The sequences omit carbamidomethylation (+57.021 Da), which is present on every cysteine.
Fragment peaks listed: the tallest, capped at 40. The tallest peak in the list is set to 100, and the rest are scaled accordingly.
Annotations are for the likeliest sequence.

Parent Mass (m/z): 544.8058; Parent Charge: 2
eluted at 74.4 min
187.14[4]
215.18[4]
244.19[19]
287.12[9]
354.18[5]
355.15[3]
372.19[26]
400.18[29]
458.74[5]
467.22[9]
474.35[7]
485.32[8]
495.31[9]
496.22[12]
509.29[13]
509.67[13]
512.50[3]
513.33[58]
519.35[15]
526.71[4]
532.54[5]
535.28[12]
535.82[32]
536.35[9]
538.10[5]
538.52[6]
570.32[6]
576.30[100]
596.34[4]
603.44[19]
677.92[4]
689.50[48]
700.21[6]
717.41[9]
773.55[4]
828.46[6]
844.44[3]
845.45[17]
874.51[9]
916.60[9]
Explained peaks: y(2) at 244.19, y(3) at 372.19, y(4) at 519.35, y(5) at 576.30, y(6) at 689.50, y(8) at 916.60, y(8)(2+) at 458.74, y(9)(2+) at 509.29, b(3) at 287.12, b(4) at 400.18, b(5) at 513.33, b(6) at 570.32, b(7) at 717.41, b(8) at 845.45, y(3)-H2O at 354.18, b(5)-H2O at 495.31, b(5)-NH3 at 496.22, b(8)-NH3 at 828.46, a(5) at 485.32, precursor-H2O(2+) at 535.82
Rank 1: ATNLLGFQPK
Match probability: 0.99
PTMs: none
Calculated mass: 1087.6026 Da
Backbone bonds with an ion: 8 of 9
Protein's organism: Prymnesium parvum
Residues the ladder does not order: P9-K10

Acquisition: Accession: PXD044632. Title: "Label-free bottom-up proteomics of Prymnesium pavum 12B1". The sample under study is from Prymnesium parvum. Recorded for this sample: strain: 12B1; material: lyophilized cell pellet; extract: tryptic peptides (urea/SDS lysate). The digest was prepared with trypsin. Data were collected with CID fragmentation on Orbitrap Fusion. Fragment m/z values are accurate only to about 0.5.